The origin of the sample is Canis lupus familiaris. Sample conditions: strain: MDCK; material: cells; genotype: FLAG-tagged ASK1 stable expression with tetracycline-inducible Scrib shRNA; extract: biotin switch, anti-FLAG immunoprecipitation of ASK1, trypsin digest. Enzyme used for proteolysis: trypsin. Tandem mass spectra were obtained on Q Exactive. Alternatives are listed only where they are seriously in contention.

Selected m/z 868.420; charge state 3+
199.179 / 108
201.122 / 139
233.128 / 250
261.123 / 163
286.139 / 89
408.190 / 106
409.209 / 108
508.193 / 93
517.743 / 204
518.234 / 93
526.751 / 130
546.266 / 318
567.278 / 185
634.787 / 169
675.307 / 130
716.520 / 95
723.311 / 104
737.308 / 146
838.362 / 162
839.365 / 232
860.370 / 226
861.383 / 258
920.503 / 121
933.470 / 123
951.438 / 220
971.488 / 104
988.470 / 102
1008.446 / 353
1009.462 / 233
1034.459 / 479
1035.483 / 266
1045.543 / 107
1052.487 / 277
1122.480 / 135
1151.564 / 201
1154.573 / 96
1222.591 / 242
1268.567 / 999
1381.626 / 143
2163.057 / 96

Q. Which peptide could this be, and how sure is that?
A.
* KYSNEDTLTVALPYFWEHFDK (very strong)

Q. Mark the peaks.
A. y_9 at 1268.567; y_7 at 1008.446; y_4 at 546.266; b_9 at 1052.487; y_6 at 861.383; PY-CO internal at 233.128; b_11 at 1222.591; PYFWEH internal at 860.370; b_8 at 951.438; b_9-H2O++ at 517.743; b_10 at 1151.564; b_10-H2O++ at 567.278; y_9++ at 634.787; PY internal at 261.123; b_7 at 838.362; b_6 at 737.308; TV internal at 201.122; b_9++ at 526.751; y_5 at 675.307; y_3 at 409.209; PYF internal at 408.190; PYFWE internal at 723.311; b_9-NH3++ at 518.234

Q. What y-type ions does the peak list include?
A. y3, y4, y5, y6, y7 and y9.

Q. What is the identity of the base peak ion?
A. m/z 1268.567 is labelled y_9, which refers to the last 9 residues (PYFWEHFDK), charge 1+.